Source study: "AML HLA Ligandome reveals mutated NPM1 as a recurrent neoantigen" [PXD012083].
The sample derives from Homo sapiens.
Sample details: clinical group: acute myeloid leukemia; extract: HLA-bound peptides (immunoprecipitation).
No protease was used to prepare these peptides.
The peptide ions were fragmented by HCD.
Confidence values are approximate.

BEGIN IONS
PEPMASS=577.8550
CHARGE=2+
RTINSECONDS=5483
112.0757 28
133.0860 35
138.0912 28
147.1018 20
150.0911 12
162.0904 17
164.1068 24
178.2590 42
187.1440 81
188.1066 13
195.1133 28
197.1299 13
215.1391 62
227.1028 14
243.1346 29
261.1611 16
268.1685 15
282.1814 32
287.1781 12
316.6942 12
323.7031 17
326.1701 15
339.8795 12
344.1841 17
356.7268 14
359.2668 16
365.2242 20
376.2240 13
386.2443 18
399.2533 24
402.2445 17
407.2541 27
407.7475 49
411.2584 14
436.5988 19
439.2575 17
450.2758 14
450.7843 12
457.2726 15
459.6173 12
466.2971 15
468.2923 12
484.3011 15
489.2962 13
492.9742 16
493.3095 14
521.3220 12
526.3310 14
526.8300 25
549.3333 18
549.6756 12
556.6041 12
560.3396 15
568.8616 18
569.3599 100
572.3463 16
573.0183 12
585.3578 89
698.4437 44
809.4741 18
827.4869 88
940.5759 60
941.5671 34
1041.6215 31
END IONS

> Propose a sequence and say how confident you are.
  ITIEIPEVLK - 99%

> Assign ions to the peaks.
y3: 359.2668
y5: 585.3578
y6: 698.4437
y7: 827.4869
y8: 940.5759
y9: 1041.6215
y9++: 521.3220
b2: 215.1391
b4: 457.2726
y7-H2O: 809.4741
b2-H2O: 197.1299
b4-H2O: 439.2575
a2: 187.1440
internal PEV: 326.1701
internal TIE: 344.1841